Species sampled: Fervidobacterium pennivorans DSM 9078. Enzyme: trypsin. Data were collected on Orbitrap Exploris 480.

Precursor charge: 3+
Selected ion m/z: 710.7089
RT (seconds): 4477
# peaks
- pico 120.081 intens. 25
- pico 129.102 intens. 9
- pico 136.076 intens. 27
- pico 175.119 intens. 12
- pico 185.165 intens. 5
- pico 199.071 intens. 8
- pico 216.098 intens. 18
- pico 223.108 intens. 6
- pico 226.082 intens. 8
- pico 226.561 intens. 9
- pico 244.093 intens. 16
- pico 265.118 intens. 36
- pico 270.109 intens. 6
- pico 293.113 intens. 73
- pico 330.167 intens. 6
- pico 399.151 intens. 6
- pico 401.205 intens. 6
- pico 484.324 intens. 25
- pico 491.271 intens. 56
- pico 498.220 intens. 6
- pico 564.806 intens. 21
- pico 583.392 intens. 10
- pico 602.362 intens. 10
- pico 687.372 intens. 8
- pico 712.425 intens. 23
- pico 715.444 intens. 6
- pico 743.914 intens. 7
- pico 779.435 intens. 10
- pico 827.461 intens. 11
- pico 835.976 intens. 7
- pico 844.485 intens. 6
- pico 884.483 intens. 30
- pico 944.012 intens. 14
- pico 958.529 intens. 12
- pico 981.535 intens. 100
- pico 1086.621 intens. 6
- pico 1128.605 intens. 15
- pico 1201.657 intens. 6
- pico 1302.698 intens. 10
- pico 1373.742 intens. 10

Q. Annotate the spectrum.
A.
* 175.119 = y1+
* 602.362 = y5+
* 715.444 = y6+
* 844.485 = y7+
* 958.529 = y8+
* 1086.621 = y9+
* 1201.657 = y10+
* 1302.698 = y11+
* 1373.742 = y12+
* 687.372 = y12++
* 743.914 = y13++
* 779.435 = y14++
* 835.976 = y15++
* 944.012 = y17++
* 244.093 = b2+
* 827.461 = y7-NH3+
* 226.082 = b2-H2O+
* 216.098 = a2+
* 330.167 = internal SEL
* 401.205 = internal SELA

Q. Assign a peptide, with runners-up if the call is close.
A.
* NESELALATDKNEISNILR (99%)

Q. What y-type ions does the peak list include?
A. y1, y5, y6, y7, y8, y9, y10, y11, y12, y13, y14, y15 and y17.

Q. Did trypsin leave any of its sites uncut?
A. The chain stayed uncut after K11, which makes 1.